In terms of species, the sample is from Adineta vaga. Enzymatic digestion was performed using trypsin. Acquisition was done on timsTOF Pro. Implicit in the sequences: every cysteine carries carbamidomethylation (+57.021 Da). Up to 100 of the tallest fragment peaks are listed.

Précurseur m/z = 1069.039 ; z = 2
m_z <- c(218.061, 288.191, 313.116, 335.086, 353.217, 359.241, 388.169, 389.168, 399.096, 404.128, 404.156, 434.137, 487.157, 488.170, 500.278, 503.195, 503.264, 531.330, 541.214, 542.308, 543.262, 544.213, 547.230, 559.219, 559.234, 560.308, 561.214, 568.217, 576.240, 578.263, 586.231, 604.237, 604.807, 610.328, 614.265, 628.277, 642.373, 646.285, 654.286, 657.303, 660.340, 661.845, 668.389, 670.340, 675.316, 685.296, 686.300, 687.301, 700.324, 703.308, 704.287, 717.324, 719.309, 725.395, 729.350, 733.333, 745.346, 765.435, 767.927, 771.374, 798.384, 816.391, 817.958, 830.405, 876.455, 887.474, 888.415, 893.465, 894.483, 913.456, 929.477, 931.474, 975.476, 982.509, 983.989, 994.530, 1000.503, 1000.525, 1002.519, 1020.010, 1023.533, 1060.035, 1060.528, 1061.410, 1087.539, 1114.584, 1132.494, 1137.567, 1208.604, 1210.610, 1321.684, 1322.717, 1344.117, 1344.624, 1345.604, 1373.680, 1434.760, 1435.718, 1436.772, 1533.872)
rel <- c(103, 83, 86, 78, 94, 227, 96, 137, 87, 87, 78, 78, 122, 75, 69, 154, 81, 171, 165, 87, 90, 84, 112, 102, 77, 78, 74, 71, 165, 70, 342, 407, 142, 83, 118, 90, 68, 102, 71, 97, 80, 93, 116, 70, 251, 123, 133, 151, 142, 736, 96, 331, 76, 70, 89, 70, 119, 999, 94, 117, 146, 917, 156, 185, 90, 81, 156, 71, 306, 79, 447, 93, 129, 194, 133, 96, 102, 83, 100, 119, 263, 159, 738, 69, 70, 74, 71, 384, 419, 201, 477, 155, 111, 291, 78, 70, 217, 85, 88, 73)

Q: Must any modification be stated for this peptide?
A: No, there is none to report.

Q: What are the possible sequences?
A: VAGCDTVILANEEPHTAAIR (prob. 0.99)

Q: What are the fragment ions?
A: 218.061 is int(GC), 359.241 is y3, 388.169 is b4, 404.128 is int(AGCD), 434.137 is int(GCDT), 503.195 is b5, 531.330 is y5, 586.231 is b6-H2O, 604.237 is b6, 604.807 is y11²⁺, 668.389 is y6, 675.316 is a7, 685.296 is b7-H2O, 703.308 is b7, 765.435 is y7, 798.384 is b8-H2O, 816.391 is b8, 817.958 is y15²⁺, 876.455 is y8-H2O, 894.483 is y8, 929.477 is b9, 975.476 is y18-NH3²⁺, 982.509 is b10-H2O, 983.989 is y18²⁺, 1000.503 is b10, 1023.533 is y9, 1060.035 is parent-H2O²⁺, 1060.528 is parent-NH3²⁺, 1137.567 is y10, 1208.604 is y11, 1321.684 is y12, 1434.760 is y13

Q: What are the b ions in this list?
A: b4, b5, b6, b7, b8, b9 and b10.

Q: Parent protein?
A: 3'-5' exonuclease domain-containing protein (EDS130_LOCUS15402, A0A813UGV4, Adineta ricciae), residues 636 to 655.

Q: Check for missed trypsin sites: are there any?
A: No missed cleavages.

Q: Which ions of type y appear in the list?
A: y3, y5, y6, y7, y8, y9, y10, y11, y12, y13, y15 and y18.